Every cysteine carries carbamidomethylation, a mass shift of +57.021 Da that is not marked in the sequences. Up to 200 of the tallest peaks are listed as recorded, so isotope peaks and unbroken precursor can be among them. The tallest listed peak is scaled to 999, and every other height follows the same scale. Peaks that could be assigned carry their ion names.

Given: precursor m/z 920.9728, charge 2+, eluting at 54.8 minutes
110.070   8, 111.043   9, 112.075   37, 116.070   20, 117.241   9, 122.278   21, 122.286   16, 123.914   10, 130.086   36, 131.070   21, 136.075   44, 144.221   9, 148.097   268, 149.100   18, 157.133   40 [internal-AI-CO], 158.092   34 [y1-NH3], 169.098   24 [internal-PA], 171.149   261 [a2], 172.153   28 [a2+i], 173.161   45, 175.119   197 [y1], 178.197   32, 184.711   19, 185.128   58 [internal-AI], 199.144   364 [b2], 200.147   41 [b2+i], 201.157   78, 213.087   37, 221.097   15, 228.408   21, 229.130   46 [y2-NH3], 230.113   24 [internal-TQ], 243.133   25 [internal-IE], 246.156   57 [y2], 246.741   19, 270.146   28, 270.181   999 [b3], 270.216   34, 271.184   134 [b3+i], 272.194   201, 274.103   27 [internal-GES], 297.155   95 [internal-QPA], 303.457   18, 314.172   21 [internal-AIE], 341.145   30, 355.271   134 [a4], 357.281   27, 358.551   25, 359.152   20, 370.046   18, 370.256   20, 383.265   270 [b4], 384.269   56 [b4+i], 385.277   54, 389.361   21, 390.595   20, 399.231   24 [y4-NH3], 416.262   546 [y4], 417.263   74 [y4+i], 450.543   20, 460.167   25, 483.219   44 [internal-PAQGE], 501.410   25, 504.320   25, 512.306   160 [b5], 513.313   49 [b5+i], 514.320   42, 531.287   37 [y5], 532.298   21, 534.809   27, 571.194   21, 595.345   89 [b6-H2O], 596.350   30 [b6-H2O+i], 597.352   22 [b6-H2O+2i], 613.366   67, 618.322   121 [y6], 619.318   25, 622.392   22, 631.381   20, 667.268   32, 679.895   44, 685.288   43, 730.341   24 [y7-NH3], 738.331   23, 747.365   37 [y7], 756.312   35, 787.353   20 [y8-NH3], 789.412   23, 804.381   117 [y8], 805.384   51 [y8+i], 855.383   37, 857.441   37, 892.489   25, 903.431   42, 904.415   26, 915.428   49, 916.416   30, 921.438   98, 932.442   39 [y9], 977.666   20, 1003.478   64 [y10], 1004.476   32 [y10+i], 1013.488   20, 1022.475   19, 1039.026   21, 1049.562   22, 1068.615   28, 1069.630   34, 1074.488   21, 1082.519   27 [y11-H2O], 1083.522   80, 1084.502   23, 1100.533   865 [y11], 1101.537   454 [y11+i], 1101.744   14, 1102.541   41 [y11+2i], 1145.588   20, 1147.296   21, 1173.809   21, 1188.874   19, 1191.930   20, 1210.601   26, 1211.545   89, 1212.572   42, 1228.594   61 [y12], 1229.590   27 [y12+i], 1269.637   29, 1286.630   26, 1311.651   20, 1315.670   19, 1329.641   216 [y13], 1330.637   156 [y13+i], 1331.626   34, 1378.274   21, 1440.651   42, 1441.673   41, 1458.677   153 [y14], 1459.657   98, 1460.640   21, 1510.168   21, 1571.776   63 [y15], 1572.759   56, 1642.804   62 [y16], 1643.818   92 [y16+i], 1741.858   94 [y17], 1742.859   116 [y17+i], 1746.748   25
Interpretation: [Dimethyl]-AVAIETQPAQGESDAVAR
Estimated confidence: high, 90%
Molecular formula: C77H129N23O29
Theoretical neutral mass: 1839.9327 Da
Precursor mass error: -0.9 ppm
Bonds covered: 16 of 17
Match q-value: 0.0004
Protein match: Microtubule-associated protein 6 (Map6, Q7TSJ2)
Taxon: Mus musculus
Measured neutral mass: 1839.931 Da

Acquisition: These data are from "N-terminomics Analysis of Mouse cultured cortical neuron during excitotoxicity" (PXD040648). Material from Mus musculus was analysed. Sample details: strain: C57BL/6; material: primary cortical neurons (embryonic, 7 days in vitro); medium: neurobasal medium with B27; extract: N-terminal peptide enrichment (TAILS); fraction: fraction 1. Peptides were produced with trypsin as the protease. For these measurements the instrument was LTQ Orbitrap and fragmentation was done by HCD.